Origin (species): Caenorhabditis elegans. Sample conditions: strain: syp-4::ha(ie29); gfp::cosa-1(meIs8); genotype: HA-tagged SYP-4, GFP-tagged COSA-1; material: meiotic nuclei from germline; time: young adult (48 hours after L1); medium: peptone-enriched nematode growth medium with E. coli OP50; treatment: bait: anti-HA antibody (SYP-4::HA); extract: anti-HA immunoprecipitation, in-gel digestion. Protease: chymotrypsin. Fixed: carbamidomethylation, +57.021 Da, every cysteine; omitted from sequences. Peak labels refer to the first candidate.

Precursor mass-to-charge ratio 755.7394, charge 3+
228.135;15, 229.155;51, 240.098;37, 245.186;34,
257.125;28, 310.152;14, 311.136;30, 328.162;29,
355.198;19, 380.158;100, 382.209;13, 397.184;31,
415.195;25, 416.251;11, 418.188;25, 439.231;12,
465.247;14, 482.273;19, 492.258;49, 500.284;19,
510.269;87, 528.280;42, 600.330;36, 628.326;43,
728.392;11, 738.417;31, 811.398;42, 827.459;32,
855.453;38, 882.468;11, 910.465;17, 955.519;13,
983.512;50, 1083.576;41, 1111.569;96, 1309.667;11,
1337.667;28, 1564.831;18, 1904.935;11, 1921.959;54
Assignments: {"y2 +LL": 245.186, "b3 +RTC": 418.188, "b5 +PI": 628.326, "b7 +QV": 855.453, "b8 +Q": 983.512, "b8++": 492.258, "b9 +Q": 1111.569, "b11 +PE": 1337.667, "b13 +KV": 1564.831, "b16 +QND": 1921.959, "b16-NH3": 1904.935, "a5": 600.330, "a7": 827.459, "a8": 955.519, "a9": 1083.576, "a11": 1309.667, "PEK internal": 355.198}
Peptide call: RTCPIQVQQPEKVQNDVLL - very high, 99%
Modified residues: only the fixed ones | Formula: C97H165N29O31S | Monoisotopic mass: 2264.1947 Da | Mass error: +0.7 ppm | Intensity explained: 47%